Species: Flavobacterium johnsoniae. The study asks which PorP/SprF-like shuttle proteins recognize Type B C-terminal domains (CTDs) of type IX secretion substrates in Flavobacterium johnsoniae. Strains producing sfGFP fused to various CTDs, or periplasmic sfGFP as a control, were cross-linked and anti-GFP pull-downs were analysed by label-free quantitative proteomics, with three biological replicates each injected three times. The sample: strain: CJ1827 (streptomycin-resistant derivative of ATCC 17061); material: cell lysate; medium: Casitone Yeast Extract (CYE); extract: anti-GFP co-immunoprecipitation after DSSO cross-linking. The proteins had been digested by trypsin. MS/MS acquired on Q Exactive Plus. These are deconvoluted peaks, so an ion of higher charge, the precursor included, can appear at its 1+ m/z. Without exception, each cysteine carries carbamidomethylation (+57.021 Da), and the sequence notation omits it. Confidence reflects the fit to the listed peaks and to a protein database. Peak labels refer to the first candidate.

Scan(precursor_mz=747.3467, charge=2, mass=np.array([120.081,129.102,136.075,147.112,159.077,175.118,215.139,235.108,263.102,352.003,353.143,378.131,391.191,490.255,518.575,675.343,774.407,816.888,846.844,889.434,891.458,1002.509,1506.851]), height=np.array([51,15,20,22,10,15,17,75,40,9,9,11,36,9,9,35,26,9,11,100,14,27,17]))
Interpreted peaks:
175.118 → y(1)
391.191 → y(3)
490.255 → y(4)
675.343 → y(6)
774.407 → y(7)
889.434 → y(8)
1002.509 → y(9)
263.102 → b(2)
378.131 → b(3)
235.108 → a(2)
120.081 → F immonium
Sequences that fit:
  DFDNLDVNAVSER	confident, 99%
Elemental formula: C62H96N18O25
Monoisotopic mass: 1492.6794 Da
Error: -0.4 ppm
Matched intensity: 72%
From protein: SH3, type 3 domain protein (Fjoh_4710, A5FAQ4)
Location: 182-194